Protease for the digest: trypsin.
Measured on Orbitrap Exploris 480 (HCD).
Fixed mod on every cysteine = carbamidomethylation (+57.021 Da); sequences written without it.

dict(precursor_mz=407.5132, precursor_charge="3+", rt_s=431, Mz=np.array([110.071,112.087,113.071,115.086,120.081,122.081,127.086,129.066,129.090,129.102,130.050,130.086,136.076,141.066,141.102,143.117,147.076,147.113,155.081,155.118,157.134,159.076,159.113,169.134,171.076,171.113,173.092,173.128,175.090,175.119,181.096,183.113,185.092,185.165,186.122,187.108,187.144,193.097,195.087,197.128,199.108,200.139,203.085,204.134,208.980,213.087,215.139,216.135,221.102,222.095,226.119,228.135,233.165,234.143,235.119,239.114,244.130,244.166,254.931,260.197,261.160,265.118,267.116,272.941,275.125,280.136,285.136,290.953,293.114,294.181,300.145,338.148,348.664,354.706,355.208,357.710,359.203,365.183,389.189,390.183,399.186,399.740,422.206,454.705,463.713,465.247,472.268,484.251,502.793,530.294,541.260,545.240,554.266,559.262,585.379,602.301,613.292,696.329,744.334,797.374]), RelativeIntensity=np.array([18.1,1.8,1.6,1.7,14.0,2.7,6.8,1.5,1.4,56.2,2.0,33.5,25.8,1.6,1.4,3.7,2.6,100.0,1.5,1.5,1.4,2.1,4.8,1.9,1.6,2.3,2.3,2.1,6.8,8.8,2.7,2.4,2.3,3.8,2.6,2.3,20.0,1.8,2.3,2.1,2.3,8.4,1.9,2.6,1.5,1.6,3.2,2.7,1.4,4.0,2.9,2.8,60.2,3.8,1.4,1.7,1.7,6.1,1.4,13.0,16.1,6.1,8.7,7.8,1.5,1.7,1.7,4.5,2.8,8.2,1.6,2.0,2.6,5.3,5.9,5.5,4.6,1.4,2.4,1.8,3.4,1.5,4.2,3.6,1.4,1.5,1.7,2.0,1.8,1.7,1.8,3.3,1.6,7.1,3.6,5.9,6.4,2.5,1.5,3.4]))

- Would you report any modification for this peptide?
  No, none to report.

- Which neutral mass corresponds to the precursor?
  In daltons, 1219.518, from (m/z − 1.00728) × 3.

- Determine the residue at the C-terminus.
  Lysine [K].

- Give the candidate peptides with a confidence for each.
  MYETHHGMSK
Match confidence: confident
Alternative assignments: n/a

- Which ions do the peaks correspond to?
  immonium H: 110.071
y1-18: 129.102
y1-17: 130.086
immonium Y: 136.076
y1: 147.113
y2-18: 216.135
y2: 234.143
a2: 267.116
y5^2: 280.136
y6^2: 348.664
y3: 365.183
y7-18^2: 390.183
y7^2: 399.186
y4: 422.206
y8-18^2: 454.705
y8^2: 463.713
y5-18: 541.260
y9^2: 545.240
y5: 559.262
y6: 696.329
y7: 797.374